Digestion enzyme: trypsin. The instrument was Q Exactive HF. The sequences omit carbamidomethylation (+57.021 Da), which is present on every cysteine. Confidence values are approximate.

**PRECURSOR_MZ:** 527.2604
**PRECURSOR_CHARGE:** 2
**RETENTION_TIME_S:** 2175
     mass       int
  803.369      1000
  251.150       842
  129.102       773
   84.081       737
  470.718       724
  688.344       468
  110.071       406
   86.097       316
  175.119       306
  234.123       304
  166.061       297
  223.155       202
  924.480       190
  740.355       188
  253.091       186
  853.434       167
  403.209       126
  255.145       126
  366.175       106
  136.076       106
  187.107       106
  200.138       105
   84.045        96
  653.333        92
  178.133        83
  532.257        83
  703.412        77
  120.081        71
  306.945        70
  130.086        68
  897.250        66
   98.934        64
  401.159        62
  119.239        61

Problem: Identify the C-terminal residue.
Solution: It is arginine (R).

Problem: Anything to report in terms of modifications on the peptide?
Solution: Yes. Modification list: deamidation on N3.

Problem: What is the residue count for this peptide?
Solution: A total of 9 residues.

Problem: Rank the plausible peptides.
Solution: LHN[Deamidated]GVEMPR
Assignment confidence: near certain, 99%

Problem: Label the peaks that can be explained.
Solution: 175.119 -> y1, 403.209 -> y3, 532.257 -> y4, 688.344 -> y6, 803.369 -> y7, 470.718 -> y8^2, 251.150 -> b2, 366.175 -> b3, 255.145 -> y2-NH3, 223.155 -> a2, 253.091 -> HN[Deamidated] internal, 84.045 -> imm E-H2O, 86.097 -> imm L/I, 110.071 -> imm H